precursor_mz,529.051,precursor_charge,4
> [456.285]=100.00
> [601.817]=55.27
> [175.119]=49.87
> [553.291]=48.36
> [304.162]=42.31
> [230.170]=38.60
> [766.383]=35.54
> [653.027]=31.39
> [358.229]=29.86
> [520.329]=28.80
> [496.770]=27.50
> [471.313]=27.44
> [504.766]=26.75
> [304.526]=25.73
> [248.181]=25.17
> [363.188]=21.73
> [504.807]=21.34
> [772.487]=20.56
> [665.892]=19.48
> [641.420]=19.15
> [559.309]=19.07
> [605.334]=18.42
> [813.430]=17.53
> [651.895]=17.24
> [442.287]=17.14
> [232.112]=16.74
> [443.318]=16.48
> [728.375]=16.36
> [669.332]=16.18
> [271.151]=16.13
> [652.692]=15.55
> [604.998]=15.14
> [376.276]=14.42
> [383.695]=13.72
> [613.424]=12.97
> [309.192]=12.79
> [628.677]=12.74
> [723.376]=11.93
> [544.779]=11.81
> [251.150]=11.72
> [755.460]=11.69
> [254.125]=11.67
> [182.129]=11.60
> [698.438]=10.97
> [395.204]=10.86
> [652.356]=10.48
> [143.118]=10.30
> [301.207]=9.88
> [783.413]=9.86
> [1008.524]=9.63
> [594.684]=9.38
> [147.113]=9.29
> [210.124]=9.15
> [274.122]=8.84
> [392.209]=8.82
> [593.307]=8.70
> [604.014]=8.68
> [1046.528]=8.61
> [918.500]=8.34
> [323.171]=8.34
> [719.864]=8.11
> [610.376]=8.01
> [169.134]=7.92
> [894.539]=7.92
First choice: [TMT6plex]-AGLGLGGRPPPQPPREER
Probability correct: 99%
Runners-up: none close
Molecular formula: C89[13C]4H154N29[15N]O26
Share of listed intensity explained: 62%
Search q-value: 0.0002
Protein match: Uncharacterized protein C1orf122 (C1orf122, Q6ZSJ8)
Protein positions: 22-39
What each peak is: 175.119 y1, 304.162 y2, 783.413 y6, 392.209 y6^2, 1008.524 y8, 504.766 y8^2, 553.291 y9^2, 601.817 y10^2, 604.998 y17^3, 301.207 b1, 358.229 b2, 471.313 b3, 641.420 b5, 698.438 b6, 755.460 b7, 456.285 b8^2, 504.807 b9^2, 665.892 b12^2, 604.014 b16^3, 669.332 y5-NH3, 766.383 y6-NH3, 383.695 y6-NH3^2, 544.779 y9-NH3^2, 593.307 y10-NH3^2, 728.375 y13-NH3^2, 813.430 y15-NH3^2, 894.539 b8-NH3, 443.318 a3, 613.424 a5, 271.151 int(GGR), 323.171 int(PPQ), 230.170 whole tag, 605.334 y17^3 isotope

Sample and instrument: The material is from Homo sapiens. The sample: material: lung tissue; clinical group: never-smoker lung adenocarcinoma without EGFR or ALK alteration; extract: tryptic peptides, high-pH reversed-phase fraction, global proteome; fraction: 24. The protein sample was treated with trypsin for digestion. Acquired on Q Exactive with HCD.